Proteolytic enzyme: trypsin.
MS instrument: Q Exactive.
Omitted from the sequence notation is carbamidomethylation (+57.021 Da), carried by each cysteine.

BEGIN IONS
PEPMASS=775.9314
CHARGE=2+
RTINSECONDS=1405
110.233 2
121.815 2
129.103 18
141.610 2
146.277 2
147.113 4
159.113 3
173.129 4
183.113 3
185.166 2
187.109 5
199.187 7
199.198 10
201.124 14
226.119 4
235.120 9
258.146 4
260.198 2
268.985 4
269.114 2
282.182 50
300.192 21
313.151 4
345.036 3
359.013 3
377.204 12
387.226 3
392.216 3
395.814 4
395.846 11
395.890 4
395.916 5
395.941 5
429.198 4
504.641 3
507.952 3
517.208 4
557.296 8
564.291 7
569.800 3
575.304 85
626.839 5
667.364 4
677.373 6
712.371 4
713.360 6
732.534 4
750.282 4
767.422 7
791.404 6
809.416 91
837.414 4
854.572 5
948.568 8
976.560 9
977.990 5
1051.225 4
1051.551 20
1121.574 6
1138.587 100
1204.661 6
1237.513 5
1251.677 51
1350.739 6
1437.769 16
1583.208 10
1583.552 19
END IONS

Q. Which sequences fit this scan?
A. LSVLSNKPHPTTEK - 99%

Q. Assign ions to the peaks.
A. y1 +K (147.113) | y3 +TE (377.204) | y5 +PT (575.304) | y7 +PH (809.416) | y9 +NK (1051.551) | y10 +S (1138.587) | y10^2 (569.800) | y11 +L (1251.677) | y12 +V (1350.739) | y13 +S (1437.769) | b2 +LS (201.124) | b3 +V (300.192) | b9 (976.560) | y1-H2O (129.103) | y2-H2O (258.146) | y5-H2O (557.296) | y7-H2O (791.404) | y12-NH3^2 (667.364) | b2-H2O (183.113) | b3-H2O (282.182) | a2 (173.129) | a9 (948.568) | parent-NH3^2 (767.422) | internal SV-CO (159.113) | internal SV (187.109) | internal PH (235.120) | internal SVLS (387.226) | internal PTTE (429.198)